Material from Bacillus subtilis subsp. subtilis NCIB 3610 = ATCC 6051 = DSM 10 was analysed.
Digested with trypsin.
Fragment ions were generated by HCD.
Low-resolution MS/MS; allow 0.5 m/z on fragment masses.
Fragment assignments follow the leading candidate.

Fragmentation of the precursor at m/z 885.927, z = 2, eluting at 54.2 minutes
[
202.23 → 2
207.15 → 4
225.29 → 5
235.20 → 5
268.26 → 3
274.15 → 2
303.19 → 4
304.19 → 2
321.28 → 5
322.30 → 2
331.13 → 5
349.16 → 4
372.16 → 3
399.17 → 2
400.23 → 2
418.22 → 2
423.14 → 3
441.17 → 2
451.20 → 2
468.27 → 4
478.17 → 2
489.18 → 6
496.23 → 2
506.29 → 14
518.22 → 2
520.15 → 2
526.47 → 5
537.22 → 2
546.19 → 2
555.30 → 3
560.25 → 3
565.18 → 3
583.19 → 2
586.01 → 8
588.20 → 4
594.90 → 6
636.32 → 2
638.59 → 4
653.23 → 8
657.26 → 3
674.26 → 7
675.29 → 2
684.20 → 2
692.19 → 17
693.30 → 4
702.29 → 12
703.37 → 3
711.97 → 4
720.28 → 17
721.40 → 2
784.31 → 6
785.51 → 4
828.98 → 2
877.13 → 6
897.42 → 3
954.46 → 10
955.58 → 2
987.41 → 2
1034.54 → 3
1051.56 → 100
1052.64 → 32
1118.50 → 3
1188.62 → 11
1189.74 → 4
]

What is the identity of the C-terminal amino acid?
It is arginine (R).

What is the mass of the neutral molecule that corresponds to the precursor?
Take the m/z, subtract 1.00728, multiply what remains by 2, and you get 1769.839 Da.

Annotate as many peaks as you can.
506.29 (y4), 653.23 (y5), 784.31 (y6), 897.42 (y7), 954.46 (y8), 1051.56 (y9), 1188.62 (y10), 594.90 (y10^2), 711.97 (y12^2), 349.16 (b4), 496.23 (b5), 720.28 (b7), 987.41 (b10), 1118.50 (b11), 489.18 (y4-17), 636.32 (y5-17), 1034.54 (y9-17), 331.13 (b4-18), 478.17 (b5-18), 565.18 (b6-18), 702.29 (b7-18), 468.27 (a5), 555.30 (a6), 692.19 (a7), 703.37 (b7-18 iso1), 721.40 (b7 iso1), 955.58 (y8 iso1), 1052.64 (y9 iso1), 1189.74 (y10 iso1)

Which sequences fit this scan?
GGSFFSHPGLMFPSFR, 0.99

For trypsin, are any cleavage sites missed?
Missed cleavages: none.

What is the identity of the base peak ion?
Peak at m/z 1051.56, assigned y9: the last 9 residues (PGLMFPSFR), charge 1+.

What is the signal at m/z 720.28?
The ion b7 accounts for m/z 720.28: the first 7 residues (GGSFFSH), charge 1+.

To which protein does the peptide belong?
Uncharacterized protein YfmG (yfmG, O34722), residues 433 to 448.